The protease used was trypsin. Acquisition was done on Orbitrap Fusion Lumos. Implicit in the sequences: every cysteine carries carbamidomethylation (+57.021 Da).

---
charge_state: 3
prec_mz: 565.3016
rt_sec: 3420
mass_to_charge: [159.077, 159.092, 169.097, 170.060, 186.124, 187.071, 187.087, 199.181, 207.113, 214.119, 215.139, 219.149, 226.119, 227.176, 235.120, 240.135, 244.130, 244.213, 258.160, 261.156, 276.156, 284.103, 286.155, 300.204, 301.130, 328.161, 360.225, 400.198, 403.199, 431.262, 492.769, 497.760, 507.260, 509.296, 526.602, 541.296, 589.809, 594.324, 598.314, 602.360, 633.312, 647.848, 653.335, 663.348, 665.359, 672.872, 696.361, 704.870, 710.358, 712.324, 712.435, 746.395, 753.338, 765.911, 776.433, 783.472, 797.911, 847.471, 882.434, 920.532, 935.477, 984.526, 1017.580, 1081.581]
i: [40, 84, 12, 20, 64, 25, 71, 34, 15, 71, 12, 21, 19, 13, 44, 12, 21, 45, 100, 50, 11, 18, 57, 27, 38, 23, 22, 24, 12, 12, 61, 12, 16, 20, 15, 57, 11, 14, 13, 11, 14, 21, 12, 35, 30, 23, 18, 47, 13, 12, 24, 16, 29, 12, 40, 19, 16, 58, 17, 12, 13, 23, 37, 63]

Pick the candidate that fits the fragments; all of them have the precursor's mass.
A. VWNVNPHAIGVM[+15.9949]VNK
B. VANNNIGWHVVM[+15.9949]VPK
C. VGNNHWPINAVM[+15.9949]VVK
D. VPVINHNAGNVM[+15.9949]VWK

A; VWNVNPHAIGVM[+15.9949]VNK. Looking at matched b and y ions, we get 18 for A, 1 for B, 2 for C and 1 for D.

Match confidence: secure, 99%
Peak annotations: 159.092 -> immonium W, 186.124 -> int NV-CO, 214.119 -> int NV, 235.120 -> int PH, 244.130 -> y2-NH3, 258.160 -> a2, 261.156 -> y2, 286.155 -> b2, 301.130 -> int WN, 328.161 -> int NVN, 360.225 -> y3, 400.198 -> b3, 403.199 -> int GVM[+15.9949]V, 492.769 -> y9²⁺, 507.260 -> y4, 509.296 -> y10-CH4SO²⁺, 541.296 -> y10²⁺, 589.809 -> y11-NH3²⁺, 594.324 -> b11²⁺, 598.314 -> y11²⁺, 647.848 -> y12²⁺, 663.348 -> y6, 672.872 -> y13-CH4SO²⁺, 696.361 -> y13-NH3²⁺, 704.870 -> y13²⁺, 710.358 -> b6, 712.435 -> y7-CH4SO, 765.911 -> y14-CH4SO²⁺, 776.433 -> y7, 783.472 -> y8-CH4SO, 797.911 -> y14²⁺, 847.471 -> y8, 920.532 -> y9-CH4SO, 984.526 -> y9, 1017.580 -> y10-CH4SO, 1081.581 -> y10